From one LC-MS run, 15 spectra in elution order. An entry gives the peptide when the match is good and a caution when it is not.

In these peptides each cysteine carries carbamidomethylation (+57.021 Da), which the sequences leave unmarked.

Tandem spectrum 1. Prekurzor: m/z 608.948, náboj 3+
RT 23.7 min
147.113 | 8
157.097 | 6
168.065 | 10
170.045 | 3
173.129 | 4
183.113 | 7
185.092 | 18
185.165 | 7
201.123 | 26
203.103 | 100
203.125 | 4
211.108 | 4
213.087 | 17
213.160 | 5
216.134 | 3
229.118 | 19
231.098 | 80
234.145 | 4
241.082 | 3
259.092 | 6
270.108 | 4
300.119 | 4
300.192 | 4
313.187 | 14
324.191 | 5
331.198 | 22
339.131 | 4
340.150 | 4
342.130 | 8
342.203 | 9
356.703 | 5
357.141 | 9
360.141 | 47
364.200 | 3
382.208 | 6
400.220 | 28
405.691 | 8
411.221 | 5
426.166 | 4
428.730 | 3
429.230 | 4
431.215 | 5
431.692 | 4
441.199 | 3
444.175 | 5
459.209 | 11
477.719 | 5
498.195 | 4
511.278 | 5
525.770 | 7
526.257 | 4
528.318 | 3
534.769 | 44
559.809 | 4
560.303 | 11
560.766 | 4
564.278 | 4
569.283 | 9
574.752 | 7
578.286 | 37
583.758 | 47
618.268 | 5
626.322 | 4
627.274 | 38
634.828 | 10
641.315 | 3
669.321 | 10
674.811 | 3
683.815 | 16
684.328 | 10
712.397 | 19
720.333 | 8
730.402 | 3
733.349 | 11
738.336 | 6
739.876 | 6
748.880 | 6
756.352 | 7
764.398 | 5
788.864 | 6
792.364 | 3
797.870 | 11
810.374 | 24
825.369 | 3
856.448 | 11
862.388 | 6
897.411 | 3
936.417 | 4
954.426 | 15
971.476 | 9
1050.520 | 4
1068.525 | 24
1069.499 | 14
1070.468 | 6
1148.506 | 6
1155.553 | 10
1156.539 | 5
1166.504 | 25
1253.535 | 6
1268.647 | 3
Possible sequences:
1) TEEVLSPDGSPSKS[+79.9663]PSK	98%
Molecular formula: C73H122N19O33P | Monoisotopic mass: 1823.8190 Da
Explained peaks: 147.113 is y1+ | 157.097 is y3-H2O++ | 173.129 is int(LS-CO) | 183.113 is int(LS-H2O) | 185.092 is int(SP) | 185.165 is int(VL-CO) | 201.123 is int(LS) | 203.103 is a2+ | 211.108 is int(EV-H2O) | 213.087 is b2-H2O+ | 213.160 is int(VL) | 216.134 is y2-H2O+ | 229.118 is int(EV) | 231.098 is b2+ | 234.145 is y2+ | 241.082 is int(EE-H2O) | 259.092 is int(EE) | 270.108 is int(PDG) | 300.119 is int(SPD) | 300.192 is int(VLS) | 313.187 is y3-H2O+ | 324.191 is int(EVL-H2O) | 331.198 is y3+ | 342.130 is b3-H2O+ | 342.203 is int(EVL) | 356.703 is y7-H3PO4++ | 357.141 is int(SPDG) | 360.141 is b3+ | 400.220 is y4-H3PO4+ | 405.691 is y7++ | 428.730 is y9-H3PO4++ | 431.215 is a4+ | 441.199 is b4-H2O+ | 459.209 is b4+ | 477.719 is y9++ | 498.195 is y4+ | 528.318 is y5-H3PO4+ | 534.769 is y11-H3PO4++ | 574.752 is y11-H2O++ | 578.286 is y12-H3PO4++ | 583.758 is y11++ | 618.268 is y12-H2O++ | 627.274 is y12++ | 634.828 is y13-H3PO4++ | 641.315 is b6-H2O+ | 674.811 is y13-H2O++ | 683.815 is y13++ | 712.397 is y7-H3PO4+ | 733.349 is y14++ | 748.880 is y15-H3PO4++ | 788.864 is y15-H2O++ | 792.364 is y7-H2O+ | 797.870 is y15++ | 810.374 is y7+ | 856.448 is y9-H3PO4+ | 862.388 is y16++ | 897.411 is y8+ | 936.417 is y9-H2O+ | 954.426 is y9+ | 971.476 is y10-H3PO4+ | 1068.525 is y11-H3PO4+ | 1148.506 is y11-H2O+ | 1155.553 is y12-H3PO4+ | 1166.504 is y11+ | 1253.535 is y12+ | 1268.647 is y13-H3PO4+

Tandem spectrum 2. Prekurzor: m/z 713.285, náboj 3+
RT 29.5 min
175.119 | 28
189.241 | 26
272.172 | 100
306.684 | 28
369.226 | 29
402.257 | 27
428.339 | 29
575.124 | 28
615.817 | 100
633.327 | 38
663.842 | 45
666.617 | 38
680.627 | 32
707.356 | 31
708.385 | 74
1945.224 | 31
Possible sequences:
1) ASPTS[+79.9663]PGPEGGACT[+79.9663]PQNPPR	20%
2) AS[+79.9663]PTSPGPEGGACT[+79.9663]PQNPPR	20%
3) AS[+79.9663]PTS[+79.9663]PGPEGGACTPQNPPR	10%
Same sequence; the site is what is uncertain.
Explained peaks (best match): 175.119 is y1+ | 272.172 is y2+ | 369.226 is y3+ | 680.627 is precursor-H3PO4+++ | 708.385 is y6+

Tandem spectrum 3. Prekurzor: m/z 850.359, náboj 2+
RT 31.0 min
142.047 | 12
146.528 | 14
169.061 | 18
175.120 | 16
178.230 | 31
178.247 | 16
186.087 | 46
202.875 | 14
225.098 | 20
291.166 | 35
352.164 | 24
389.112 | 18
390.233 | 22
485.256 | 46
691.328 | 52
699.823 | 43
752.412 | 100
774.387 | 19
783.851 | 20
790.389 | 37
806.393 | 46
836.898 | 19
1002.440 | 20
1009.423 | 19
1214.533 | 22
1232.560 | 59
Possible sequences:
1) GQTT[+79.9663]PDTEVADDVGSK	65%
2) GQT[+79.9663]TPDTEVADDVGSK	25%
Same sequence; the site is what is uncertain.
Explained peaks (best match): 169.061 is b2-NH3+ | 186.087 is b2+ | 291.166 is y3+ | 390.233 is y4+ | 691.328 is y7+ | 790.389 is y8+ | 1214.533 is y12-H2O+ | 1232.560 is y12+

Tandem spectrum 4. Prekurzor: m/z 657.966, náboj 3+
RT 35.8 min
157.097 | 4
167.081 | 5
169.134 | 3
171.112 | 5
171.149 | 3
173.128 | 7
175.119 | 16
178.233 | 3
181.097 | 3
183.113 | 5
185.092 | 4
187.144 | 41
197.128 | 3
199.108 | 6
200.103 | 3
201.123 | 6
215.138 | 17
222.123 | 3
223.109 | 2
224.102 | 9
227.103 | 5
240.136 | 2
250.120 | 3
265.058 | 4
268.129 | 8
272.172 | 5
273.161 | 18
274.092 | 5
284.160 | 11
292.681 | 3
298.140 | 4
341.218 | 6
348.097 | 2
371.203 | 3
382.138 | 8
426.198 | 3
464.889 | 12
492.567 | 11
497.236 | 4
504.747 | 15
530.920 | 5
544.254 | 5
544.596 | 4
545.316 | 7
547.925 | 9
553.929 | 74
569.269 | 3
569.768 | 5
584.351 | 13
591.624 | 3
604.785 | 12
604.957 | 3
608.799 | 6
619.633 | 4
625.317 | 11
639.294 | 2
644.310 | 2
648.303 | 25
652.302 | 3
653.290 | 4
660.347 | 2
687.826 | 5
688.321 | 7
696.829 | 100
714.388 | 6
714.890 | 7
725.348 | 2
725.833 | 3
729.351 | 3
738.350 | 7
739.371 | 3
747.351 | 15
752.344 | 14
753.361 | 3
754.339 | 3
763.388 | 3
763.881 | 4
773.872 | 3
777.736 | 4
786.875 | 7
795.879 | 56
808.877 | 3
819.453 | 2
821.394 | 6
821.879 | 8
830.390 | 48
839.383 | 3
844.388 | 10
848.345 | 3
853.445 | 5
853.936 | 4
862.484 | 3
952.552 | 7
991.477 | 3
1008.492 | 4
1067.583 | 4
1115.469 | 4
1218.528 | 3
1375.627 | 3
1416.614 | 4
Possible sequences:
1) TLS[+79.9663]PTPSAEGYQDVRDR	99%
Molecular formula: C79H127N24O33P | Monoisotopic mass: 1970.8735 Da
Explained peaks: 157.097 is int(PS-CO) | 167.081 is int(PS-H2O) | 171.112 is int(PT-CO) | 175.119 is y1+ | 181.097 is int(PT-H2O) | 185.092 is int(PS) | 187.144 is a2+ | 197.128 is b2-H2O+ | 199.108 is int(PT) | 215.138 is b2+ | 265.058 is int(S[+79.9663]P) | 273.161 is y4++ | 284.160 is b3-H3PO4+ | 371.203 is int(DVR) | 382.138 is b3+ | 504.747 is y8++ | 530.920 is y14+++ | 545.316 is y4+ | 569.269 is y9++ | 604.785 is y10++ | 639.294 is y11-H2O++ | 648.303 is y11++ | 660.347 is y5+ | 687.826 is y12-H2O++ | 688.321 is y12-NH3++ | 696.829 is y12++ | 738.350 is y13-H2O++ | 747.351 is y13++ | 786.875 is y14-H2O++ | 795.879 is y14++ | 830.390 is y15-H3PO4++ | 1008.492 is y8+ | 1375.627 is y12-NH3+

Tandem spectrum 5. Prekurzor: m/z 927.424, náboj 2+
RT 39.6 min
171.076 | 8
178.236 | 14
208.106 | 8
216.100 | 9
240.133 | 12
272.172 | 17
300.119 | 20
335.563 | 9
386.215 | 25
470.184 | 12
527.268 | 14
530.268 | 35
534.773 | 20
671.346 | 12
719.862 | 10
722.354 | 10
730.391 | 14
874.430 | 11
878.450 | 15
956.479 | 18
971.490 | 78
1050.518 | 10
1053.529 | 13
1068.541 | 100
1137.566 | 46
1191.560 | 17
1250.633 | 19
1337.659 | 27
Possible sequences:
1) TSETSIS[+79.9663]PPGSSIGSPNR	99%
Molecular formula: C72H121N22O33P | Monoisotopic mass: 1852.8204 Da
Explained peaks: 171.076 is b2-H2O+ | 300.119 is b3-H2O+ | 386.215 is y3+ | 530.268 is y5+ | 534.773 is y11++ | 719.862 is y15-H3PO4++ | 730.391 is y7+ | 874.430 is y9+ | 971.490 is y10+ | 1068.541 is y11+ | 1137.566 is y12-H3PO4+

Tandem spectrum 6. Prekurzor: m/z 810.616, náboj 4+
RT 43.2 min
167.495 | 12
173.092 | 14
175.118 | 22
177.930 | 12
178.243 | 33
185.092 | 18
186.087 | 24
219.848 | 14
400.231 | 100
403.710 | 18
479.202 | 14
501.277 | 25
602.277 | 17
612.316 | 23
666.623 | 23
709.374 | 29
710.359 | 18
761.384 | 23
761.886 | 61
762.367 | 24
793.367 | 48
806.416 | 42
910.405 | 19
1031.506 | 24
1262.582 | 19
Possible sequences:
1) [+42.0106]-AGQPSHMPHGGS[+79.9663]PNHLCHALGPAPPPDPQR	30%
2) [+42.0106]-AGQPS[+79.9663]HMPHGGSPNHLCHALGPAPPPDPQR	25%
Same sequence; the site is what is uncertain.
Explained peaks (best match): 175.118 is y1+ | 400.231 is y3+ | 403.710 is y7++ | 602.277 is b6-H2O+ | 612.316 is y5+ | 709.374 is y6+ | 806.416 is y7+

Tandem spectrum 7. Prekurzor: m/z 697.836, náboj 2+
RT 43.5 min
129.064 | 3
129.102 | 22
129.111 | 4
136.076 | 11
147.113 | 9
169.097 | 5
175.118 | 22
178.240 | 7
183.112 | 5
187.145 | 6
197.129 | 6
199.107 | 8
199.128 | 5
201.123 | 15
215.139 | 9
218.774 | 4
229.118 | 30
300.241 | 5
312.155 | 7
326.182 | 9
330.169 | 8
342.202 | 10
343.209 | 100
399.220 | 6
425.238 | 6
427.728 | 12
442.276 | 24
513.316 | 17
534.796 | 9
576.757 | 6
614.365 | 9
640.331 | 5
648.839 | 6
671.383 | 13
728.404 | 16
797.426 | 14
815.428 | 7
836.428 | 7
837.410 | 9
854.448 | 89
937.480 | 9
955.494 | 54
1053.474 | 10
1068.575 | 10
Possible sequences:
1) LDLTGS[+79.9663]GGTAVPAR	99%
Molecular formula: C55H96N17O23P | Monoisotopic mass: 1393.6603 Da
Explained peaks: 169.097 is int(PA) | 175.118 is y1+ | 187.145 is int(LT-CO) | 197.129 is int(VP) | 201.123 is a2+ | 215.139 is int(LT) | 229.118 is b2+ | 326.182 is y3-NH3+ | 342.202 is b3+ | 343.209 is y3+ | 399.220 is y9-H3PO4++ | 425.238 is b4-H2O+ | 427.728 is y10-H3PO4++ | 442.276 is y4+ | 513.316 is y5+ | 534.796 is y12-H3PO4++ | 614.365 is y6+ | 671.383 is y7+ | 728.404 is y8+ | 797.426 is y9-H3PO4+ | 854.448 is y10-H3PO4+ | 955.494 is y11-H3PO4+ | 1053.474 is y11+ | 1068.575 is y12-H3PO4+

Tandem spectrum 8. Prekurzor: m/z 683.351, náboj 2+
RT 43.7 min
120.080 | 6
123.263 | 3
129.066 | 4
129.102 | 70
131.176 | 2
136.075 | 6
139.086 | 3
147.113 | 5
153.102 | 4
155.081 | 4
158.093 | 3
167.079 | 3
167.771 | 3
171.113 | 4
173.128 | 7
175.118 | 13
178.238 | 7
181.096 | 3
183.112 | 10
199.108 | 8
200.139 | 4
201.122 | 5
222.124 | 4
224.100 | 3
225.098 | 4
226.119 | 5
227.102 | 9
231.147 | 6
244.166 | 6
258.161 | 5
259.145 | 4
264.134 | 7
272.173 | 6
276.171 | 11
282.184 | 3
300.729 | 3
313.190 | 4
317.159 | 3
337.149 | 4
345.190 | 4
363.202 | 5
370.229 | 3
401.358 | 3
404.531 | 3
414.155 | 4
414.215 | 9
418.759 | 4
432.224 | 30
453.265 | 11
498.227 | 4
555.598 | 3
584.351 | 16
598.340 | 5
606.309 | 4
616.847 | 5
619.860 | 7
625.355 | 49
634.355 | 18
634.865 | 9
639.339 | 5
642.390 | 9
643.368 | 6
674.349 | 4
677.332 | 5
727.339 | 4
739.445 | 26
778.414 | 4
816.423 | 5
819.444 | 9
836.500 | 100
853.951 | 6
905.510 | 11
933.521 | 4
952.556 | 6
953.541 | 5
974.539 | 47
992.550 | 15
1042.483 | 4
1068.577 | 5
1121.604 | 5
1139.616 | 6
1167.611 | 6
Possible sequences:
1) KFSS[+79.9663]PPPLAVSR	99%
Molecular formula: C59H97N16O19P | Monoisotopic mass: 1364.6854 Da
Explained peaks: 120.080 is immonium F | 158.093 is y1-NH3+ | 171.113 is int(AV) | 175.118 is y1+ | 258.161 is b2-H2O+ | 259.145 is b2-NH3+ | 276.171 is b2+ | 313.190 is y6-NH3++ | 345.190 is b3-H2O+ | 363.202 is b3+ | 370.229 is y7++ | 418.759 is y8++ | 432.224 is b4-H3PO4+ | 453.265 is y9-H3PO4++ | 634.355 is precursor-H3PO4++ | 642.390 is y6+ | 674.349 is precursor-H2O++ | 739.445 is y7+ | 836.500 is y8+ | 905.510 is y9-H3PO4+ | 992.550 is y10-H3PO4+ | 1139.616 is y11-H3PO4+

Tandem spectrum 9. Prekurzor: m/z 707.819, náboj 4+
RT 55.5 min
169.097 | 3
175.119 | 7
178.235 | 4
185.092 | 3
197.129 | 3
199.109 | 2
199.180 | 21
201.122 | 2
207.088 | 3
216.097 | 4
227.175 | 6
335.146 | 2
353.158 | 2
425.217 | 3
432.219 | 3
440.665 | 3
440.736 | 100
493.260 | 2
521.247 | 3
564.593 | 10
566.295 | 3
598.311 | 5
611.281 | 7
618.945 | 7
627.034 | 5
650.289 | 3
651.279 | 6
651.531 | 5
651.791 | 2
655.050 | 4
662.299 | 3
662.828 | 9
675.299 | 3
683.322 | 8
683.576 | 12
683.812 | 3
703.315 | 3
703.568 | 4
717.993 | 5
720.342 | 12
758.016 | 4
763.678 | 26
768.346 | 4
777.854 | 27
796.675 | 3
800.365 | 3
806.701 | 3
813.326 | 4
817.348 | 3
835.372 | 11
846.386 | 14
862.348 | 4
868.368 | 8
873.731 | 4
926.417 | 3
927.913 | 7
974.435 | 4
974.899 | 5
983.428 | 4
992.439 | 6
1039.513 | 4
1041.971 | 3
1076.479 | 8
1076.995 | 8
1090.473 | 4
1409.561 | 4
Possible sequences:
1) LLSQHS[+79.9663]VEYHDDELSDLRGESYR	80%
2) LLS[+79.9663]QHSVEYHDDELSDLRGESYR	15%
Same sequence; the site is what is uncertain.
Explained peaks (best match): 175.119 is y1+ | 199.180 is a2+ | 201.122 is int(LS) | 216.097 is int(SQ) | 227.175 is b2+ | 335.146 is int(SQH-H2O) | 353.158 is int(SQH) | 425.217 is y3+ | 432.219 is y7-NH3++ | 440.736 is y7++ | 564.593 is y14+++ | 598.311 is y10++ | 611.281 is y5+ | 618.945 is y15+++ | 651.279 is y21++++ | 651.531 is y21++++ iso1 | 662.828 is y11++ | 683.322 is precursor-H3PO4++++ | 683.576 is precursor-H3PO4++++ iso1 | 703.315 is precursor-H2O++++ | 703.568 is precursor-NH3++++ | 720.342 is y12++ | 768.346 is b13-H3PO4++ | 777.854 is y13++ | 846.386 is y14++ | 927.913 is y15++ | 974.435 is b8+ | 974.899 is b16++ | 983.428 is y16-H2O++ | 992.439 is y16++ | 1039.513 is b9-H3PO4+ | 1041.971 is y17++ | 1076.479 is y18-H3PO4++

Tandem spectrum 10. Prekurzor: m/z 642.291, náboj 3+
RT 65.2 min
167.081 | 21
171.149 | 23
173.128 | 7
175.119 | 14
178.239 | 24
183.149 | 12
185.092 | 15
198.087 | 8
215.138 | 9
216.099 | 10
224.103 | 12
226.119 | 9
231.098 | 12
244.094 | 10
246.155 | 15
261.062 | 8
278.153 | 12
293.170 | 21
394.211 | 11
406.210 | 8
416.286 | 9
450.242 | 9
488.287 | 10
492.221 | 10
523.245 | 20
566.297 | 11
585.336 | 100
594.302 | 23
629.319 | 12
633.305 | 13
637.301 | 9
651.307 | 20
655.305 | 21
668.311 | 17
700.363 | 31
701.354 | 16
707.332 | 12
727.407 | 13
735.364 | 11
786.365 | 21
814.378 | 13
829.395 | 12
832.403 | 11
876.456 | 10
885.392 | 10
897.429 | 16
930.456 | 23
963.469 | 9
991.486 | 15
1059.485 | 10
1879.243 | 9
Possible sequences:
1) SSGSLS[+79.9663]PGLETEDPLEAR	50%
2) S[+79.9663]SGSLSPGLETEDPLEAR	20%
3) SSGS[+79.9663]LSPGLETEDPLEAR	15%
4) SS[+79.9663]GSLSPGLETEDPLEAR	10%
Same sequence; the site is what is uncertain.
Explained peaks (best match): 175.119 is y1+ | 246.155 is y2+ | 293.170 is y5++ | 488.287 is y4+ | 585.336 is y5+ | 655.305 is b8-H3PO4+ | 700.363 is y6+ | 829.395 is y7+ | 897.429 is b10-H3PO4+ | 930.456 is y8+ | 1059.485 is y9+

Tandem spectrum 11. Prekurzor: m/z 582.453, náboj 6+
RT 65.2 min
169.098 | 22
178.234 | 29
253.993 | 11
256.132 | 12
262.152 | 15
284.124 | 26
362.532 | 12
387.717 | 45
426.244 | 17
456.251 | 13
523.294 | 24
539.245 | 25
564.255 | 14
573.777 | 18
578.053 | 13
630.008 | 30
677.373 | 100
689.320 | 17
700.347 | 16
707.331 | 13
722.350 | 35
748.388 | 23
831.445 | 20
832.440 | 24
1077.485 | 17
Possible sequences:
1) EQVVTPPAASDIPADS[+79.9663]PAPAPPGPTGSAGPPGPPGPR	25%
2) EQVVT[+79.9663]PPAASDIPADSPAPAPPGPTGSAGPPGPPGPR	20%
3) EQVVTPPAAS[+79.9663]DIPADSPAPAPPGPTGSAGPPGPPGPR	10%
Same sequence; the site is what is uncertain.
Explained peaks (best match): 169.098 is int(PA) | 256.132 is int(GPT) | 262.152 is y5++ | 284.124 is int(PAD) | 387.717 is y8++ | 426.244 is y4+ | 456.251 is b4+ | 523.294 is y5+ | 539.245 is int(PPAASD) | 677.373 is y7+ | 748.388 is y17++ | 831.445 is y9+ | 832.440 is y19++

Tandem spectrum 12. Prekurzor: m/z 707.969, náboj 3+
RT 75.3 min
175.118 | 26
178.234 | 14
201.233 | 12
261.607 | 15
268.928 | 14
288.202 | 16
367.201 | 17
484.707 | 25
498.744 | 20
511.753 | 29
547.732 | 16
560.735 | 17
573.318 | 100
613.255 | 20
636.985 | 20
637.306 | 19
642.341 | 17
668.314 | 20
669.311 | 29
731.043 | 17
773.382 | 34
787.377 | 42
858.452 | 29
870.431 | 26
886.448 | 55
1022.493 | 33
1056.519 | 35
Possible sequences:
1) MDRPSISVTS[+79.9663]PMS[+79.9663]PGMLR	75%
2) MDRPSISVT[+79.9663]SPMS[+79.9663]PGMLR	15%
Same sequence; the site is what is uncertain.
Explained peaks (best match): 175.118 is y1+ | 288.202 is y2+ | 484.707 is y8++ | 573.318 is y5+ | 642.341 is y6-H3PO4+ | 773.382 is y7-H3PO4+ | 787.377 is b7+ | 858.452 is a8+ | 870.431 is y8-H3PO4+ | 886.448 is b8+ | 1056.519 is b10-H3PO4+

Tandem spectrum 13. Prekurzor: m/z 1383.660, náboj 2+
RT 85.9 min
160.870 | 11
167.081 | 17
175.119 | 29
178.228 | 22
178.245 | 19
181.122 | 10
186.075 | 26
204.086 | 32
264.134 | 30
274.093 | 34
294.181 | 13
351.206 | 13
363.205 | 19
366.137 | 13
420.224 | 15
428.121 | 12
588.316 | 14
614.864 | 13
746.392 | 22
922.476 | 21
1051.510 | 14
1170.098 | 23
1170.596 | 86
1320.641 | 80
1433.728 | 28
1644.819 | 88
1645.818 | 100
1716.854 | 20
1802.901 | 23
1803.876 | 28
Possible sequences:
1) YPS[+79.9663]PPVGSVSAPNLPTAEENLEYVR	80%
2) Y[+79.9663]PSPPVGSVSAPNLPTAEENLEYVR	5%
Same sequence; the site is what is uncertain.
Explained peaks (best match): 175.119 is y1+ | 294.181 is int(PPV) | 420.224 is y3-NH3+ | 428.121 is b3+ | 1051.510 is y8+ | 1170.098 is y22++ | 1320.641 is y11+ | 1433.728 is y12+ | 1644.819 is y14+ | 1645.818 is y14+ iso1 | 1802.901 is y16+

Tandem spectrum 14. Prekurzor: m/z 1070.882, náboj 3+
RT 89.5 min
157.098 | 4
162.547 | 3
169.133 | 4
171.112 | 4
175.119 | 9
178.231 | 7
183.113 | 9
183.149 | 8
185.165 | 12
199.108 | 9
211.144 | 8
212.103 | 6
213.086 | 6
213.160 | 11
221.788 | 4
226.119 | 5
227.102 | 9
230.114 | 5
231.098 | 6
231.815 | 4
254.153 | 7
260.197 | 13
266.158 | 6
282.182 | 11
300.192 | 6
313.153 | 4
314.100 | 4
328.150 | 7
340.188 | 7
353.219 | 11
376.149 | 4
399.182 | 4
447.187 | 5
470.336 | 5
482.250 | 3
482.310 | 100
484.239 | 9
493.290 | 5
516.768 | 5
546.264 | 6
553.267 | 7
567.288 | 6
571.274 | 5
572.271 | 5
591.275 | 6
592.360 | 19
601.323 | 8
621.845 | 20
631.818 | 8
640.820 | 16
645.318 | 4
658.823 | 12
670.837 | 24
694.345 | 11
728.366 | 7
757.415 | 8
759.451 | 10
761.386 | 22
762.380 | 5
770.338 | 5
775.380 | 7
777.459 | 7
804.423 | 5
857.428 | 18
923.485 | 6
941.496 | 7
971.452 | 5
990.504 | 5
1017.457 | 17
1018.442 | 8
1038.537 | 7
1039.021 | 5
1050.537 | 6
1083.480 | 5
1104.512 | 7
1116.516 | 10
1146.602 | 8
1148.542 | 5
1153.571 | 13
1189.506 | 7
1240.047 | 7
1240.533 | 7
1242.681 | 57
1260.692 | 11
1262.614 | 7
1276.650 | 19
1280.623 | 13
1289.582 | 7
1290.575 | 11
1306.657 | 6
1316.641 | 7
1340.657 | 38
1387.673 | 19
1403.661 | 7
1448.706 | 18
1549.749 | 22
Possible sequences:
1) VISAPVSDATPDYAVVTALPPTSTPPT[+79.9663]PPLR	45%
2) VISAPVSDATPDYAVVTALPPTST[+79.9663]PPTPPLR	25%
3) VISAPVSDATPDYAVVTALPPTS[+79.9663]TPPTPPLR	15%
Same sequence; the site is what is uncertain.
Explained peaks (best match): 171.112 is int(AV) | 175.119 is y1+ | 183.149 is int(LP-CO) | 185.165 is a2+ | 199.108 is int(TP) | 211.144 is int(LP) | 213.086 is int(PD) | 213.160 is b2+ | 282.182 is b3-H2O+ | 300.192 is b3+ | 353.219 is b4-H2O+ | 376.149 is int(PDY) | 447.187 is int(PDYA) | 482.310 is y4+ | 484.239 is int(PPTST) | 571.274 is int(PVSDAT) | 621.845 is y12-H3PO4++ | 645.318 is y5-H2O+ | 670.837 is y12++ | 759.451 is y7-H3PO4+ | 804.423 is y15-H2O++ | 857.428 is y7+ | 923.485 is b10-H2O+ | 941.496 is b10+ | 1038.537 is b11+ | 1153.571 is b12+ | 1242.681 is y12-H3PO4+ | 1316.641 is b13+ | 1340.657 is y12+ | 1387.673 is b14+

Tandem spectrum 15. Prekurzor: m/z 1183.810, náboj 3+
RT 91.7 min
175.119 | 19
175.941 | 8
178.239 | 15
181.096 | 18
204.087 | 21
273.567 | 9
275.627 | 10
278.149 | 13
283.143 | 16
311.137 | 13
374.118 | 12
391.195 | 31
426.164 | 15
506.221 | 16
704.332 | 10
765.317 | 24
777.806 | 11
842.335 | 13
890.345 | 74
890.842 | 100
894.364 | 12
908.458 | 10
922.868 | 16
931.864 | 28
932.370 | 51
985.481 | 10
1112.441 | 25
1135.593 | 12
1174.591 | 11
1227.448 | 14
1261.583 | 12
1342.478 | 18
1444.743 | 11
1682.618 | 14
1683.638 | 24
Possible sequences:
1) YFDEEFTAQMITIT[+79.9663]PPDQDDSMECVDSER	80%
2) YFDEEFTAQMIT[+79.9663]ITPPDQDDSMECVDSER	10%
3) YFDEEFT[+79.9663]AQMITITPPDQDDSMECVDSER	5%
Same sequence; the site is what is uncertain.
Explained peaks (best match): 175.119 is y1+ | 283.143 is a2+ | 311.137 is b2+ | 374.118 is int(DEE) | 391.195 is y3+ | 426.164 is b3+ | 506.221 is y4+ | 765.317 is y6+ | 890.345 is y15++ | 890.842 is y15++ iso1 | 894.364 is y7+ | 931.864 is y16-H3PO4++ | 932.370 is b7+ | 1112.441 is y9+ | 1227.448 is y10+ | 1342.478 is y11+ | 1682.618 is y14+

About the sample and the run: Biological source: Mus musculus. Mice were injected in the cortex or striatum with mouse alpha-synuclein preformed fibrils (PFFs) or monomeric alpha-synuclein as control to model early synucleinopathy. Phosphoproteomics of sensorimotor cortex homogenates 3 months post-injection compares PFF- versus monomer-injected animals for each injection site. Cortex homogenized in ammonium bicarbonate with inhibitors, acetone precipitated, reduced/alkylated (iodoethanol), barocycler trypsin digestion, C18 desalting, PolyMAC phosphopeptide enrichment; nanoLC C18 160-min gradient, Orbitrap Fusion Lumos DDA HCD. Digestion enzyme: trypsin. MS/MS on Orbitrap Fusion Lumos, fragmentation by HCD.